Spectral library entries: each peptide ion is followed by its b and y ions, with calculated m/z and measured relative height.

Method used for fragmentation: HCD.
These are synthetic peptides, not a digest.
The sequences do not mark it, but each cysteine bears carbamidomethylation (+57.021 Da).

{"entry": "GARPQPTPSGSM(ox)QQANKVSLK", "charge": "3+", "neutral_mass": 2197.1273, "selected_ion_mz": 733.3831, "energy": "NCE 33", "mz": [129.066, 147.113, 255.643, 260.197, 285.167, 304.169, 347.229, 354.693, 380.240, 382.220, 403.219, 444.269, 446.297, 446.735, 475.246, 508.298, 510.278, 518.762, 574.392, 581.816, 592.280, 625.332, 653.843, 656.309, 688.435, 697.359, 708.379, 720.338, 745.885, 755.857, 759.472, 844.935, 876.926, 887.531, 892.464, 926.460, 949.485, 957.491, 969.976, 1015.589, 1026.518, 1036.517, 1162.625, 1183.552, 1249.657, 1306.678, 1311.611, 1393.710, 1439.670, 1490.763, 1624.750], "h": [4, 46, 9, 20, 36, 6, 49, 27, 3, 3, 5, 6, 18, 3, 3, 5, 79, 10, 9, 9, 7, 8, 6, 6, 19, 4, 100, 7, 23, 5, 49, 7, 5, 26, 16, 14, 27, 2, 7, 18, 4, 26, 3, 12, 2, 2, 4, 3, 3, 5, 2], "label": ["b2", "y1", "b5++", "y2", "b3", "b6++", "y3", "b7++", "y7++", "b4", "b8++", "y8++", "y4", "b9++", "b10++", "y9++", "b5", "b11++", "y5", "y10++", "b12++", "y11++", "y12++", "b13++", "y6", "y13++", "b7", "b14++", "y14++", "b15++", "y7", "y16++", "b17++", "y8", "b9", "b18++", "b10", "y18++", "b19++", "y9", "b20++", "b11", "y10", "b12", "y11", "y12", "b13", "y13", "b14", "y14", "b16"]}

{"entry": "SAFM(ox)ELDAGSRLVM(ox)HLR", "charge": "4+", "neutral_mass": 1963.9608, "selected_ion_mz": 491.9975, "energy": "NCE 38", "mz": [159.076, 175.119, 213.135, 288.203, 306.145, 385.885, 425.262, 453.180, 504.937, 514.295, 542.806, 572.297, 578.324, 582.223, 635.838, 671.366, 692.380, 756.901, 784.450, 830.419], "h": [42, 60, 5, 19, 24, 11, 27, 9, 5, 10, 67, 15, 83, 6, 100, 12, 30, 32, 8, 6], "label": ["b2", "y1", "y3++", "y2", "b3", "y10+++", "y3", "b4", "y13+++", "y8++", "y9++", "y4", "y10++", "b5", "y11++", "y5", "y12++", "y13++", "y6", "y14++"]}

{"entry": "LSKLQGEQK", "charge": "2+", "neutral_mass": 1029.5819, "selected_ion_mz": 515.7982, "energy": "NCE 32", "mz": [147.113, 201.123, 275.171, 329.218, 378.716, 404.214, 415.740, 442.302, 459.256, 461.235, 570.361, 589.294, 702.378, 756.425, 830.473, 884.484, 917.505], "h": [29, 19, 23, 15, 1, 4, 76, 22, 88, 44, 9, 45, 100, 10, 36, 6, 35], "label": ["y1", "b2", "y2", "b3", "b7++", "y3", "y7++", "b4", "y8++", "y4", "b5", "y5", "y6", "b7", "y7", "b8", "y8"]}

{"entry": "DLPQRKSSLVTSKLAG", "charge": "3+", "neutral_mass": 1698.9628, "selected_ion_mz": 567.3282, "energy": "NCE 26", "mz": [147.076, 229.118, 260.160, 413.233, 475.287, 513.291, 562.825, 576.335, 613.349, 675.404, 720.912, 736.433, 738.426, 777.454], "h": [13, 25, 7, 9, 6, 11, 6, 32, 5, 11, 25, 100, 6, 11], "label": ["y2", "b2", "y3", "b7++", "y5", "b9++", "b10++", "y6", "b11++", "y7", "b13++", "y14++", "b6", "b14++"]}

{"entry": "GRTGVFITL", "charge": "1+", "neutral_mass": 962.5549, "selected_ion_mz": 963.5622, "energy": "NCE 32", "mz": [214.130, 233.150, 315.178, 471.267, 493.302, 618.336, 731.420, 832.468], "h": [100, 72, 39, 32, 40, 70, 82, 93], "label": ["b2", "y2", "b3", "b5", "y4", "b6", "b7", "b8"]}

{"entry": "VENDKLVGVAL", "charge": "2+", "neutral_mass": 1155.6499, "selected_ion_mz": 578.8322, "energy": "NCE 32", "mz": [132.102, 203.139, 229.118, 302.207, 343.161, 359.229, 428.232, 458.188, 458.297, 477.766, 586.283, 699.367, 798.436, 814.503, 855.457, 928.546, 954.525, 1025.563, 1057.589], "h": [66, 100, 37, 1, 3, 2, 6, 8, 3, 3, 8, 21, 24, 4, 77, 21, 48, 14, 6], "label": ["y1", "y2", "b2", "y3", "b3", "y4", "b8++", "b4", "y5", "b9++", "b5", "b6", "b7", "y8", "b8", "y9", "b9", "b10", "y10"]}

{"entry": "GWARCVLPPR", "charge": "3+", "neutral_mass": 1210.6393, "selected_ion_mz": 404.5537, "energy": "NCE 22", "mz": [175.119, 185.116, 241.658, 244.108, 272.172, 315.145, 316.142, 365.676, 369.224, 422.218, 449.258, 470.745, 471.246, 482.309, 484.777, 577.816, 581.377, 631.277, 730.345, 741.408, 843.429], "h": [9, 7, 2, 13, 7, 1, 2, 18, 100, 6, 4, 1, 2, 14, 80, 1, 1, 3, 24, 1, 4], "label": ["y1", "y3++", "y4++", "b2", "y2", "b3", "b5++", "b6++", "y3", "b7++", "y7++", "b8++", "b4", "y4", "y8++", "y9++", "y5", "b5", "b6", "y6", "b7"]}

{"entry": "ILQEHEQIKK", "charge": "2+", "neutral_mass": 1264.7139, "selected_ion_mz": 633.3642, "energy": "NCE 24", "mz": [147.113, 227.175, 275.208, 355.234, 388.292, 484.277, 516.350, 520.280, 560.311, 576.822, 621.336, 645.393, 750.378, 782.452, 878.437, 911.495, 991.521, 1039.553, 1119.616, 1152.637], "h": [42, 32, 34, 24, 10, 13, 14, 100, 21, 71, 16, 21, 19, 45, 26, 45, 89, 65, 52, 6], "label": ["y1", "b2", "y2", "b3", "y3", "b4", "y4", "y8++", "b9++", "y9++", "b5", "y5", "b6", "y6", "b7", "y7", "b8", "y8", "b9", "y9"]}

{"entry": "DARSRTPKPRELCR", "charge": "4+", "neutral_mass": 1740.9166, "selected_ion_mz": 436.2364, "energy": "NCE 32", "mz": [175.119, 187.071, 293.656, 335.150, 343.172, 344.180, 352.531, 386.213, 389.223, 415.719, 432.237, 438.247, 448.234, 456.754, 467.258, 479.766, 523.276, 528.293, 577.276, 578.816], "h": [7, 2, 11, 3, 1, 4, 1, 2, 5, 9, 100, 2, 5, 2, 11, 1, 4, 23, 8, 8], "label": ["y1", "b2", "b5++", "y2", "b3", "b6++", "y8+++", "y9+++", "b10+++", "y6++", "b11+++", "y10+++", "y3", "b8++", "y11+++", "y7++", "b13+++", "y8++", "y4", "y9++"]}

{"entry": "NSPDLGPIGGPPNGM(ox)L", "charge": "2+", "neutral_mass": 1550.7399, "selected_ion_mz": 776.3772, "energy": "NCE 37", "mz": [202.082, 279.137, 336.159, 414.162, 547.254, 584.267, 644.307, 701.329, 758.350, 908.447, 1025.508], "h": [33, 14, 8, 7, 22, 12, 100, 13, 13, 7, 6], "label": ["b2", "y2", "y3", "b4", "y5", "b6", "y6", "y7", "y8", "b10", "y11"]}

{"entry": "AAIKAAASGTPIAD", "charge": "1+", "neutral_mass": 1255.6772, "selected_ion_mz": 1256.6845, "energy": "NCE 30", "mz": [256.166, 384.261, 415.219, 455.298, 516.266, 526.335, 597.372, 660.320, 684.404, 731.357, 741.425, 842.473, 939.526, 1001.526, 1052.610, 1114.610, 1123.647], "h": [8, 16, 42, 55, 9, 52, 53, 7, 30, 6, 19, 100, 9, 9, 21, 5, 16], "label": ["b3", "b4", "y4", "b5", "y5", "b6", "b7", "y7", "b8", "y8", "b9", "b10", "b11", "y11", "b12", "y12", "b13"]}

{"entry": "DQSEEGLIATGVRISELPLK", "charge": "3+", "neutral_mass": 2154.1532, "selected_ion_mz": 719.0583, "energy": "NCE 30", "mz": [147.113, 244.093, 260.197, 331.125, 357.250, 460.167, 470.334, 556.345, 589.210, 606.869, 642.388, 646.231, 686.408, 698.930, 755.472, 759.316, 783.983, 799.492, 848.504, 913.025, 956.541, 1111.683, 1212.731, 1283.768], "h": [7, 53, 1, 9, 22, 3, 9, 4, 2, 6, 25, 1, 1, 33, 10, 1, 55, 1, 50, 31, 100, 2, 2, 2], "label": ["y1", "b2", "y2", "b3", "y3", "b4", "y4", "y10++", "b5", "y11++", "y12++", "b6", "y6", "y13++", "y14++", "b7", "y15++", "y7", "y16++", "y17++", "y18++", "y10", "y11", "y12"]}